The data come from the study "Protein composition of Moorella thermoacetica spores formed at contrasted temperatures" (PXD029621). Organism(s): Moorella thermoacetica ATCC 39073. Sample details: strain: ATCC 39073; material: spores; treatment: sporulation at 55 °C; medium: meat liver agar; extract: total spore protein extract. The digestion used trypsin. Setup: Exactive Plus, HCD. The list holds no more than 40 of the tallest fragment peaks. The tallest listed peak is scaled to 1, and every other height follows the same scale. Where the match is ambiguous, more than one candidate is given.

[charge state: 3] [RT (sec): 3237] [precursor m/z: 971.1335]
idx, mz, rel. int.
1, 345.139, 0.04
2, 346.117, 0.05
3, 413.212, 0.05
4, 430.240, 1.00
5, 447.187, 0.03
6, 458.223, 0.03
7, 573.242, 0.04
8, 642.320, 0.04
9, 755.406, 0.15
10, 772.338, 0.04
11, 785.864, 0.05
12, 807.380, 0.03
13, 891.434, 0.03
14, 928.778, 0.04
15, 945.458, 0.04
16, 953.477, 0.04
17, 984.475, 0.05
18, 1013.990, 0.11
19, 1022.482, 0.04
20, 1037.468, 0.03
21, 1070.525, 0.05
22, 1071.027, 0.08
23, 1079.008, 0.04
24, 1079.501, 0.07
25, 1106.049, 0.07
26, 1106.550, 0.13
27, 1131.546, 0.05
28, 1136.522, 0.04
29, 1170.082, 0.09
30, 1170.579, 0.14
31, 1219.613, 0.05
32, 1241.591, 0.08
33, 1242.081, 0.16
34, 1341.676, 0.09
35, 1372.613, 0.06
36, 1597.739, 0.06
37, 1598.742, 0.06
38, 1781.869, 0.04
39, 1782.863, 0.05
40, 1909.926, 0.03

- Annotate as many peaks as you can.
  430.240 = y4 | 642.320 = y6 +PD | 755.406 = y7 +L | 984.475 = y10 +GGD | 1131.546 = y11 +F | 1341.676 = y13 +PL | 945.458 = y17++ | 1013.990 = y18++ +H | 1070.525 = y19++ +I | 1106.049 = y20++ +A | 1170.082 = y21++ +Q | 1219.613 = y22++ +V | 346.117 = b4 | 573.242 = b6 +QV | 772.338 = b8 +QA | 1022.482 = b10 +IH | 1136.522 = b11 +N | 785.864 = b14++ +YRD | 1079.008 = b20++ | 1241.591 = b23++ +LPD | 413.212 = y4-NH3 | 1909.926 = b17-H2O | 1071.027 = y19++ M+1 | 1079.501 = b20++ M+1 | 1106.550 = y20++ M+1 | 1170.579 = y21++ M+1

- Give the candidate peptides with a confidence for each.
  GAGC[+57.0215]QVQAIHNYRDPLFGGDLPDPSAR
How sure: firm
Alternatives: none found

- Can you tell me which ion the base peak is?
  The ion y4 gives the peak at m/z 430.240; it corresponds to the last 4 residues (PSAR), charge 1+.

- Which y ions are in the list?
  y4, y6, y7, y10, y11, y13, y17, y18, y19, y20, y21 and y22.

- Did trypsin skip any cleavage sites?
  Yes; the enzyme missed 1, after R13.